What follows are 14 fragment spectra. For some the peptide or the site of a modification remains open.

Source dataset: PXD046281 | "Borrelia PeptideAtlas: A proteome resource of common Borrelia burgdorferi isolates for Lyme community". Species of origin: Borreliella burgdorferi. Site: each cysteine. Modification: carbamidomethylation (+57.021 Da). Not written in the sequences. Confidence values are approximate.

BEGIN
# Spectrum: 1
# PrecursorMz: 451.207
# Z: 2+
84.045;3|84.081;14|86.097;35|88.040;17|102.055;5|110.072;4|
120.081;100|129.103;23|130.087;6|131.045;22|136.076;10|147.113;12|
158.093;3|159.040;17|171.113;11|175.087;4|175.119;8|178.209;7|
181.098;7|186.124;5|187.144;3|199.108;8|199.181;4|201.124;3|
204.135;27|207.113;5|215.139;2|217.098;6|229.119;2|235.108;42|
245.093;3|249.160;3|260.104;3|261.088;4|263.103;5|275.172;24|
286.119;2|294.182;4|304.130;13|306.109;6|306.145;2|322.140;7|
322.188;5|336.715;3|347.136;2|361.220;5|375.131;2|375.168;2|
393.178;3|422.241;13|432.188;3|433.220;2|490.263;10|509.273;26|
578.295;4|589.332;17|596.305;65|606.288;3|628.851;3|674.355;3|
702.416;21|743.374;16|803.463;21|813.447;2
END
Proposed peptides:
1. [Acetyl]-DFSSFAGK selected as M+1 | very likely
Calculated monoisotopic mass: 899.4025 Da | Intensity explained: 60% | Backbone bonds with an ion: 7 of 7
Annotated peaks:
- Imm-K-NH3, 84.081
- Imm-D, 88.040
- Imm-F, 120.081
- y1-H2O, 129.103
- y1-NH3, 130.087
- y1, 147.113
- y2-H2O, 186.124
- y2, 204.135
- int FS-CO, 207.113
- int FS-H2O, 217.098
- int FS, 235.108
- y3, 275.172
- int FSS-H2O, 304.130
- int SFA, 306.145
- int FSS, 322.140
- int SSFA, 393.178
- y4, 422.241
- y5, 509.273
- y6-H2O, 578.295
- y6, 596.305
- y7, 743.374

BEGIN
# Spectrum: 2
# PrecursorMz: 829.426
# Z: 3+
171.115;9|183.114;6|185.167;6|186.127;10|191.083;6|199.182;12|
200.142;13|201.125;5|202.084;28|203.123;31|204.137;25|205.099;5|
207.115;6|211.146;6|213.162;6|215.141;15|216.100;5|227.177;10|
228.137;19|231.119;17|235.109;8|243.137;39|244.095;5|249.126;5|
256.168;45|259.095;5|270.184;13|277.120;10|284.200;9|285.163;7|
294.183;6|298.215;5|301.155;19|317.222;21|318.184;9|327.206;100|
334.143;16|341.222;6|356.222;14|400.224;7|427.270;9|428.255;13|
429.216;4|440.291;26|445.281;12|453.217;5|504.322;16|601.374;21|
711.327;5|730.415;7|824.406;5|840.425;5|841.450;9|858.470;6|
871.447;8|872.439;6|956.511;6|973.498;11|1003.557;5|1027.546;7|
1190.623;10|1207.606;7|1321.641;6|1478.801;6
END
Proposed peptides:
1. VMFEGFLLNINSFDQEGVQLGK selected as M+1 | likely
2. VMFEGFLLN[Deamidated]INSFDQEGVQLGK | long shot
The 1 Da shift has two readings: isotope or deamidation.
Annotated peaks for the first candidate:
- y2-H2O, 186.127
- a2, 203.123
- y2, 204.137
- b2, 231.119
- int GVQ, 285.163
- y3, 317.222
- int GFL, 318.184
- int FEG, 334.143
- int LLN, 341.222
- y4-H2O, 427.270
- y4-NH3, 428.255
- int NINS, 429.216
- y4, 445.281
- y6, 601.374
- b6, 711.327
- y7, 730.415
- b7, 824.406
- y8-NH3, 841.450
- y8, 858.470
- y9, 973.498
- y11, 1207.606
- y12, 1321.641

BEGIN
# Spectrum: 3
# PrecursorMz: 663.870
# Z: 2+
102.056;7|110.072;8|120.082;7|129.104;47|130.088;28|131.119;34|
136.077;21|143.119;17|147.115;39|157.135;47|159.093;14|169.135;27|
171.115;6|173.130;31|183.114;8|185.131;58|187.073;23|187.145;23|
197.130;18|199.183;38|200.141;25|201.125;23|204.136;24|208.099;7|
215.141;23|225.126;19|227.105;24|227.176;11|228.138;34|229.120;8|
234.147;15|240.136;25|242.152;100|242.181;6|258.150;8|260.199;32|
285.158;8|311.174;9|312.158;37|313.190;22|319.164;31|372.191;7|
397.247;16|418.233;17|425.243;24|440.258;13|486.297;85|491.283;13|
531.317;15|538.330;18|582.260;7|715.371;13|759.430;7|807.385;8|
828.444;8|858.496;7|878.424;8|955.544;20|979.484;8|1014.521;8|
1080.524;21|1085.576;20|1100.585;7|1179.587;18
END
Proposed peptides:
1. LAGEPVDILVN[Deamidated]GK selected as M+1 | near certain
Calculated monoisotopic mass: 1324.7238 Da | Intensity explained: 39% | Backbone bonds with an ion: 10 of 12
Annotated peaks:
- Imm-E, 102.056
- y1-H2O, 129.104
- y1-NH3, 130.088
- y1, 147.115
- a2, 157.135
- b2, 185.131
- y2, 204.136
- b3, 242.152
- int PVD, 312.158
- y3, 319.164
- y4, 418.233
- int PVDI, 425.243
- y5, 531.317
- int PVDIL, 538.330
- y7, 759.430
- y8, 858.496
- y9, 955.544

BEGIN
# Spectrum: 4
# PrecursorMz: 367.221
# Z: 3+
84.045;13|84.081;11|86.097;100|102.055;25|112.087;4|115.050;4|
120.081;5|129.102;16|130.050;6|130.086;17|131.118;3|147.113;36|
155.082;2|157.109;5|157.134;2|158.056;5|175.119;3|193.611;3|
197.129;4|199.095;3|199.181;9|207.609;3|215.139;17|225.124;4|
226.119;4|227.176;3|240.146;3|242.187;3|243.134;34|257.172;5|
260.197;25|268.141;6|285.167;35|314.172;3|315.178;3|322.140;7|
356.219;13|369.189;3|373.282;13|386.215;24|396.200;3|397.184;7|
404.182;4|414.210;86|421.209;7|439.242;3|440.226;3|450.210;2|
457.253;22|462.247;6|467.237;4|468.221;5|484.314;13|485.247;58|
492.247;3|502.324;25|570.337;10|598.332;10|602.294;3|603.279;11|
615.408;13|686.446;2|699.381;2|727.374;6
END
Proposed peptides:
1. VNRN[Deamidated]ILELK | likely
2. VN[Deamidated]RNILELK | long shot
Same sequence; the site is what is uncertain.
Annotated peaks for the first candidate:
- Imm-E-H2O, 84.045
- Imm-K-NH3, 84.081
- Imm-L/I, 86.097
- Imm-E, 102.055
- Imm-R-NH3, 112.087
- y1-H2O, 129.102
- y1-NH3, 130.086
- y1, 147.113
- int IL-CO, 199.181
- int LE-CO, 215.139
- int LE-H2O, 225.124
- int IL, 227.176
- y2-H2O, 242.187
- int LE, 243.134
- y2, 260.197
- int ILE, 356.219
- a4, 457.253
- b4-H2O, 467.237
- b4-NH3, 468.221
- y4-H2O, 484.314
- b4, 485.247
- y4, 502.324
- a5, 570.337
- b5, 598.332
- y5, 615.408

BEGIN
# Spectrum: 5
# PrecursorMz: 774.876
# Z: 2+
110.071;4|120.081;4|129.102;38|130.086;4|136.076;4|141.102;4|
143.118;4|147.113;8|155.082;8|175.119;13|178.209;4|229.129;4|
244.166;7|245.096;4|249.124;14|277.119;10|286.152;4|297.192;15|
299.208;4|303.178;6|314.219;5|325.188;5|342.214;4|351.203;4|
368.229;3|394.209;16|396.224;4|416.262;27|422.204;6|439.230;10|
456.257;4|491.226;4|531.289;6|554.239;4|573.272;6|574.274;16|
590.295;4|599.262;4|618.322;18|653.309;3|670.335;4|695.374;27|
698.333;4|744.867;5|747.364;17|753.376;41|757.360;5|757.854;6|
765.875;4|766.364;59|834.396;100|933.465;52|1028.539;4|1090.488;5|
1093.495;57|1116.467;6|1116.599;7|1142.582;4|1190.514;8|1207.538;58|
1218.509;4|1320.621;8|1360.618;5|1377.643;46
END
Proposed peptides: no confident match

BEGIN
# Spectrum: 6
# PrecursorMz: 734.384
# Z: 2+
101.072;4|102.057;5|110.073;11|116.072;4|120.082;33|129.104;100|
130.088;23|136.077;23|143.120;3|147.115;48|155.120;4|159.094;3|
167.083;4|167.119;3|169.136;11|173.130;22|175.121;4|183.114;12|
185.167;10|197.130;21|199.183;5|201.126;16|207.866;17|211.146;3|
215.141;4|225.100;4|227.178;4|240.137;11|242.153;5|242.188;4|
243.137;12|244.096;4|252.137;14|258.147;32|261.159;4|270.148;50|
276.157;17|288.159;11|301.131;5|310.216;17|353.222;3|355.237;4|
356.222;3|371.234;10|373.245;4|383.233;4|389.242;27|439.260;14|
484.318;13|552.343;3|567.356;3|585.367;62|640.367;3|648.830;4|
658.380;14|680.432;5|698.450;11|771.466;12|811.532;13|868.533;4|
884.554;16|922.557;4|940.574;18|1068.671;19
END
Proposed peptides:
1. KELLY[Phospho]THKN[Deamidated]IK | toss-up
2. KELLYT[Phospho]HKN[Deamidated]IK | long shot
3. KELLY[Phospho]THKNIK selected as M+1 | long shot
Annotated peaks for the first candidate:
- Imm-E, 102.057
- Imm-H, 110.073
- y1-H2O, 129.104
- y1-NH3, 130.088
- Imm-Y, 136.077
- y1, 147.115
- b2-H2O, 240.137
- y2-H2O, 242.188
- b2, 258.147
- b3-H2O, 353.222
- int ELL, 356.222
- b3, 371.234
- b4, 484.318

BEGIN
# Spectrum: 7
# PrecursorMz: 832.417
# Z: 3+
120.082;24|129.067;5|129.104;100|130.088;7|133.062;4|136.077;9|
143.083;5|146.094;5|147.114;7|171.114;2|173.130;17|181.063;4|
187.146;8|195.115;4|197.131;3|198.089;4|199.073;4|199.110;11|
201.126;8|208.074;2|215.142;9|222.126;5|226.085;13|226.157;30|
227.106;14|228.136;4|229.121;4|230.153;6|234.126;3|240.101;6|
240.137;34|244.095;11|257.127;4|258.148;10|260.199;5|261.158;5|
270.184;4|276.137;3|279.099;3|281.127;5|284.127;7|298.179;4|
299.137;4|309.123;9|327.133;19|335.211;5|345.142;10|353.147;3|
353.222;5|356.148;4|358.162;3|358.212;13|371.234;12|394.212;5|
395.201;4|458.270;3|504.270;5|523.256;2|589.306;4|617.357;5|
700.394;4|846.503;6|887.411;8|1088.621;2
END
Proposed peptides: none found

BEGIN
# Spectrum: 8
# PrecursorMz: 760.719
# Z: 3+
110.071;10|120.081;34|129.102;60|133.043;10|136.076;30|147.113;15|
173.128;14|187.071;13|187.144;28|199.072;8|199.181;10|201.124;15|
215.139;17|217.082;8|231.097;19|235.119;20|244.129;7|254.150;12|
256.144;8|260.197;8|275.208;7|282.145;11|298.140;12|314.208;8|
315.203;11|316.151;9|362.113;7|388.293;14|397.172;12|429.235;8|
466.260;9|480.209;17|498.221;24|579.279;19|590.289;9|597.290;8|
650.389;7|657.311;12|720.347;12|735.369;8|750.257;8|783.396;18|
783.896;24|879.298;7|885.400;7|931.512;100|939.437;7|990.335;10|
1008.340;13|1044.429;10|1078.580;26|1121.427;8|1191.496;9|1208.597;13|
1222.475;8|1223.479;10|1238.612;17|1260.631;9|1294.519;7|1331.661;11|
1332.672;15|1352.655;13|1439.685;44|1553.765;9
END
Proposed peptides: no reliable match

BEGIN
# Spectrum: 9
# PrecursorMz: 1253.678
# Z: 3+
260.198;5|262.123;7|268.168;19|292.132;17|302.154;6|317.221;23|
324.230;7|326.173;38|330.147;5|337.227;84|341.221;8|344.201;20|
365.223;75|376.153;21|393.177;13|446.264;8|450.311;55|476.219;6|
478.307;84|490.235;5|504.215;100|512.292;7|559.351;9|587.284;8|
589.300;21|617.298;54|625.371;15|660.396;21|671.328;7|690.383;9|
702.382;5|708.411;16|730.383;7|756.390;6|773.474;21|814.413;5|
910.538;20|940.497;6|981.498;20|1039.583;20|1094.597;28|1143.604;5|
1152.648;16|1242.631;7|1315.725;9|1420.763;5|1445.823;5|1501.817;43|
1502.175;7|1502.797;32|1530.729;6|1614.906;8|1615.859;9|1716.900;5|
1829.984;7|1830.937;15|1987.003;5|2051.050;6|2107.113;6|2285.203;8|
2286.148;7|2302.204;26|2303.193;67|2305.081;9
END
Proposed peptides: none found

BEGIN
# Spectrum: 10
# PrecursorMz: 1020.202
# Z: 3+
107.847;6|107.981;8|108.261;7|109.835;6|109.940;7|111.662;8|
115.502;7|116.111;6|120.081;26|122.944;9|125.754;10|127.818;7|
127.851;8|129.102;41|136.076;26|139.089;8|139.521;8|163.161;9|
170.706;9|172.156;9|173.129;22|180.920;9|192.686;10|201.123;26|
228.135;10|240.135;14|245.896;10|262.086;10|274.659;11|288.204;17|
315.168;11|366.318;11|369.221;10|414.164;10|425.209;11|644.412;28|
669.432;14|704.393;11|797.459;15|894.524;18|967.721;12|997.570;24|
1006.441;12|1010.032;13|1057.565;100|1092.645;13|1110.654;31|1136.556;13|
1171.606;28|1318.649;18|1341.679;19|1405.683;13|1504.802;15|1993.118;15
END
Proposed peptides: no reliable match

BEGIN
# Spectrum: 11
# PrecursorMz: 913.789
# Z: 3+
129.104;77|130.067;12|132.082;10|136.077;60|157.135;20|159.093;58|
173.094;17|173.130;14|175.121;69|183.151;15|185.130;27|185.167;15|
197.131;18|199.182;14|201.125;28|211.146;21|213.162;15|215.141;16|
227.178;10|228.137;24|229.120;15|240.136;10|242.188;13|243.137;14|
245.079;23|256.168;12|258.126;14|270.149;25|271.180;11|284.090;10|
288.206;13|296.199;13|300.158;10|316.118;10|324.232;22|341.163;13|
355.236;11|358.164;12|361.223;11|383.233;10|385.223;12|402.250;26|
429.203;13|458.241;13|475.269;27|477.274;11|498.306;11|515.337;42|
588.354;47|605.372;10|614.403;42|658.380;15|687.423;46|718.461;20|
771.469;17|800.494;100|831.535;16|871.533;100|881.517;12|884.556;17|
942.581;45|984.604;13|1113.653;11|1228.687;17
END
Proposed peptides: no confident match

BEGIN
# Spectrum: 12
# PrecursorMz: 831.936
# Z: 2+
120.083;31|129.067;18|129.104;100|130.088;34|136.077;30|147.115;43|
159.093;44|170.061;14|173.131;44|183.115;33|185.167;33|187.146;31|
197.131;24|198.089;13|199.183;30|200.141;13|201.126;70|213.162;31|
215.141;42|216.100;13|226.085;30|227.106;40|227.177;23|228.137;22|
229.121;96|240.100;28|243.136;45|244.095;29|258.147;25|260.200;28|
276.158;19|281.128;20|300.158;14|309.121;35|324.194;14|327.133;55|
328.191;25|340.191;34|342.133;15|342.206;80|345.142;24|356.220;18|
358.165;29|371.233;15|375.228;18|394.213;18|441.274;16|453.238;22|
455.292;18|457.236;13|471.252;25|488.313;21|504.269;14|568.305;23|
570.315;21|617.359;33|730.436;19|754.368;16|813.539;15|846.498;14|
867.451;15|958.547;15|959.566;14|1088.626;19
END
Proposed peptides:
1. [Acetyl]-SPIGMYKNLIELN[Deamidated]K | near certain
Calculated monoisotopic mass: 1661.8698 Da | Intensity explained: 20% | Backbone bonds with an ion: 7 of 13
Annotated peaks:
- y1-H2O, 129.104
- y1-NH3, 130.088
- Imm-Y, 136.077
- y1, 147.115
- b2, 227.106
- b3, 340.191
- y3, 375.228
- y4, 504.269
- y5, 617.359
- y6, 730.436

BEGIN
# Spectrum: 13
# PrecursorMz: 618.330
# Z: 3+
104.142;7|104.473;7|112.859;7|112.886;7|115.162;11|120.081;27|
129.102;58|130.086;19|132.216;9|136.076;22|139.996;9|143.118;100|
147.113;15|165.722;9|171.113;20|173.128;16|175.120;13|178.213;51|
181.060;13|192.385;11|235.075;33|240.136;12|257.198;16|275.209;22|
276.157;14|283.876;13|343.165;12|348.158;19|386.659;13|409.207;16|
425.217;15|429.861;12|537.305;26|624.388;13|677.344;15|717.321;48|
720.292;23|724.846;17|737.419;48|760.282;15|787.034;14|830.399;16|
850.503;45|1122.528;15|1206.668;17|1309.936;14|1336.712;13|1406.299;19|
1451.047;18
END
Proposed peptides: unidentified

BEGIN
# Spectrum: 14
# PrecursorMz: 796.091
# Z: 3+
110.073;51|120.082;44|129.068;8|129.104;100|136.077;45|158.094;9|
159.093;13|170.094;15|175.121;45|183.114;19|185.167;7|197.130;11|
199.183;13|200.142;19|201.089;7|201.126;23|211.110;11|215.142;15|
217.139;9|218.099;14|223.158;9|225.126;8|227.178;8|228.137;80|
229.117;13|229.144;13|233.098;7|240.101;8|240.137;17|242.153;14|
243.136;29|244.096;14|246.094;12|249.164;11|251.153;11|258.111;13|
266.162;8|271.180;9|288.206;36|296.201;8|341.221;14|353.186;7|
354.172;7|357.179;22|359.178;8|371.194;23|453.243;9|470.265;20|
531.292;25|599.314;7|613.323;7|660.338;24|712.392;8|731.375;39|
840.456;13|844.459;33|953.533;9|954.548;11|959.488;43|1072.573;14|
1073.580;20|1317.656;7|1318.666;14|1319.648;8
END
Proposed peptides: no reliable match